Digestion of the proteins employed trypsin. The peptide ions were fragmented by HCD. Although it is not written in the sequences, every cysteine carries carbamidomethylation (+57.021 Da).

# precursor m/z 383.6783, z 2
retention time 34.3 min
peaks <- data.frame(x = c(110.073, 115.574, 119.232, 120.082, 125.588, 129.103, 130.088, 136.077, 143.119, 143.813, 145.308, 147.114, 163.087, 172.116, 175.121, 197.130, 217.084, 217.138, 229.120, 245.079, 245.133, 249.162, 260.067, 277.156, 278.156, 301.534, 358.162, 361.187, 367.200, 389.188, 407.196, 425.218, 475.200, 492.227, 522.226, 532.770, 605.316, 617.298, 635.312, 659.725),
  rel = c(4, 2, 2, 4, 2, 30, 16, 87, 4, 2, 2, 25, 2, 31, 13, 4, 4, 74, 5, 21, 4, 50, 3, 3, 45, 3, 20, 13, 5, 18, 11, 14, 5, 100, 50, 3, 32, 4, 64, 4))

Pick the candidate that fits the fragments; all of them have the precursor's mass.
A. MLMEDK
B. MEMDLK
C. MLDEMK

Which one? C, MLDEMK. Tally of matched b and y ions: 4 for A, 2 for B and 6 for C.

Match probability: 0.99
Marked peaks:
y1-H2O 129.103
y1-NH3 130.088
y1 147.114
a2 217.138
b2 245.133
y2 278.156
LDE internal 358.162
y3-H2O 389.188
y3 407.196
y4 522.226
y5-H2O 617.298
y5 635.312